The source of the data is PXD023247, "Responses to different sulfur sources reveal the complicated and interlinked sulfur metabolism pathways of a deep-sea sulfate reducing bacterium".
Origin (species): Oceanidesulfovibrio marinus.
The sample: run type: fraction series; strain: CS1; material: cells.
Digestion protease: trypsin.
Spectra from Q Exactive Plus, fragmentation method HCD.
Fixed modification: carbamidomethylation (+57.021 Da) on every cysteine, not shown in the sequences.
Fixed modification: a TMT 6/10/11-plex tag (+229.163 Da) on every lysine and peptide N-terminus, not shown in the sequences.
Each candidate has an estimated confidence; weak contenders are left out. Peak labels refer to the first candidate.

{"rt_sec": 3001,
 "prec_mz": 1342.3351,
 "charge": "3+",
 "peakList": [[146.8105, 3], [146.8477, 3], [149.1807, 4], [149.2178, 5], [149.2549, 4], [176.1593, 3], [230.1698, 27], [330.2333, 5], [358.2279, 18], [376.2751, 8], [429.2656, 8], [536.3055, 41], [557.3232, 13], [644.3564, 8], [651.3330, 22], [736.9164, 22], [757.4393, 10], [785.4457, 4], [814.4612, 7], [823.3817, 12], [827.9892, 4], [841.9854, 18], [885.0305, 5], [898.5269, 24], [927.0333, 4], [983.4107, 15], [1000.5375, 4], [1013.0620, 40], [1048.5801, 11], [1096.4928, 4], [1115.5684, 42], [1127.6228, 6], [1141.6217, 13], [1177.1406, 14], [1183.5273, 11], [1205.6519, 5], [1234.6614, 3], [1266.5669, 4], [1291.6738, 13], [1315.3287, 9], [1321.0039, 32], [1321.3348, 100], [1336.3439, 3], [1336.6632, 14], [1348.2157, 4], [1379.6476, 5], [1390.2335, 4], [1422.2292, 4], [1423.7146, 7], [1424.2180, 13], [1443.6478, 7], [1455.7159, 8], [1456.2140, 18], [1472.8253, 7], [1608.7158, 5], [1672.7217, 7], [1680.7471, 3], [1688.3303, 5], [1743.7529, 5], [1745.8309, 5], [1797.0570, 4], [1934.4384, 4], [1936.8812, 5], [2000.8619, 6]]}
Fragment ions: 376.2751 y1, 536.3055 y2, 651.3330 y3, 823.3817 y5, 983.4107 y6, 1096.4928 y7, 1183.5273 y8, 1443.6478 y10, 1672.7217 y13, 1743.7529 y14, 2000.8619 y16, 1455.7159 y23(2+), 358.2279 b1, 429.2656 b2, 557.3232 b3, 644.3564 b4, 757.4393 b5, 814.4612 b6, 1000.5375 b7, 1115.5684 b8, 1472.8253 b9, 736.9164 b9(2+), 785.4457 b10(2+), 841.9854 b11(2+), 898.5269 b12(2+), 927.0333 b13(2+), 1013.0620 b15(2+), 1048.5801 b16(2+), 1141.6217 b17(2+), 1177.1406 b18(2+), 1205.6519 b19(2+), 1291.6738 b21(2+), 1348.2157 b22(2+), 1266.5669 y9-CH4SO, 1379.6476 y10-CH4SO, 1608.7158 y13-CH4SO, 1936.8812 y16-CH4SO, 1423.7146 y23-CH4SO(2+), 330.2333 a1, 1321.0039 prec-CH4SO(3+), 1336.6632 prec-NH3(3+), 230.1698 cleaved tag, 1321.3348 prec-CH4SO(3+) isotope, 1424.2180 y23-CH4SO(2+) isotope, 1456.2140 y23(2+) isotope
Plausible peptides:
  QAQSLGWDKPIIGGDAWAGGDLM(+15.99)SLCGDDCK | 0.99
Mods: oxidation on M23 | Elemental formula: C165[13C]12H277N42[15N]3O55S3 | Precursor mass error: +2.4 ppm | Explained intensity: 89% | Cleavages seen: 27 of 30 | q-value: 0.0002 | Order not fixed by the main ion series: G14-D15, G20-D21, G27-D28